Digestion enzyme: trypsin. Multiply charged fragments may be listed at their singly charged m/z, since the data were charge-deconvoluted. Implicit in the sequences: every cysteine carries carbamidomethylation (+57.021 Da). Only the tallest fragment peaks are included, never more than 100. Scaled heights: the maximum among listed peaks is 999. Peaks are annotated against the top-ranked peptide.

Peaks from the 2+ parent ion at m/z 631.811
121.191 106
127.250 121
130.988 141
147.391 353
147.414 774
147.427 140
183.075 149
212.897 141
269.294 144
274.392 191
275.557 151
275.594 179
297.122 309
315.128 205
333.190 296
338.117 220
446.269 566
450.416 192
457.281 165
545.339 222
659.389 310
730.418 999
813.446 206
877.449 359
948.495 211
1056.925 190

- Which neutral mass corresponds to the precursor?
  1261.607 Da, obtained as 2 × (m/z − 1.00728).

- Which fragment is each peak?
  333.19 [y(3)], 446.27 [y(4)], 545.34 [y(5)], 659.39 [y(6)], 730.42 [y(7)], 877.45 [y(8)], 948.50 [y(9)], 315.13 [b(3)], 183.08 [b(2)-H2O], 297.12 [b(3)-H2O]

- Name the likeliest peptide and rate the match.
  EANAM(+15.99)ANVLASR (99%)

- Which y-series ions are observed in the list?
  y3, y4, y5, y6, y7, y8 and y9.

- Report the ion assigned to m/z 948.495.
  m/z 948.495 represents y(9), namely the last 9 residues (AMANVLASR), charge 1+.